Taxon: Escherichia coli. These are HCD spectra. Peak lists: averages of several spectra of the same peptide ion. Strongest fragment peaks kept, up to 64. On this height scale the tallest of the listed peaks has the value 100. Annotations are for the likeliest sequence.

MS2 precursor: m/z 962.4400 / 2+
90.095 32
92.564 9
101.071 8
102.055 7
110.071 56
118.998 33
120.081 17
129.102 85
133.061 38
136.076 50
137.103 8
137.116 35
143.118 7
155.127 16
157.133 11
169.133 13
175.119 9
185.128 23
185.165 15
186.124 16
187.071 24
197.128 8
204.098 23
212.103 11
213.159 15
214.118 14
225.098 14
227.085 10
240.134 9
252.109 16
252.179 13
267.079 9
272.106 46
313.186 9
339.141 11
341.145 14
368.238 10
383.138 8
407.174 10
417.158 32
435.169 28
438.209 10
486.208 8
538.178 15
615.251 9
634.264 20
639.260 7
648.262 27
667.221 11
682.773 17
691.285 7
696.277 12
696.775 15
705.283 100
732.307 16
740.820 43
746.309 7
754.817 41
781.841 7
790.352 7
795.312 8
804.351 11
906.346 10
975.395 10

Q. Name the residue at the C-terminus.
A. Asparagine (N)

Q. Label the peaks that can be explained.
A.
705.283 → b(11)++
110.071 → H immonium
136.076 → Y immonium
272.106 → b(2)+
754.817 → b(12)++
133.061 → y(1)+
417.158 → b(3)-H2O+
435.169 → b(3)+
648.262 → b(10)++
187.071 → y(2)-NH3+
204.098 → y(2)+
185.128 → int LA
120.081 → F immonium
252.109 → int HN
186.124 → int NV-CO
213.159 → int VL
185.165 → int VL-CO
538.178 → b(4)+
696.775 → b(11)-NH3++
214.118 → int NV
225.098 → int SH
696.277 → b(11)-H2O++
667.221 → b(5)+
804.351 → b(13)++
157.133 → int LA-CO
339.141 → int SHN
407.174 → a(3)+
906.346 → b(7)-H2O+
438.209 → int SHNV
267.079 → int YC
313.186 → int NVV
795.312 → b(6)+
486.208 → int FSHN
102.055 → E immonium
746.309 → b(12)-NH3++
639.260 → b(10)-H2O++

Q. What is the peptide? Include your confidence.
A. C[+39.9949]KYCEKEFSHNVVLAN
Match probability: 99%

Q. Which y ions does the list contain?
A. y1 and y2.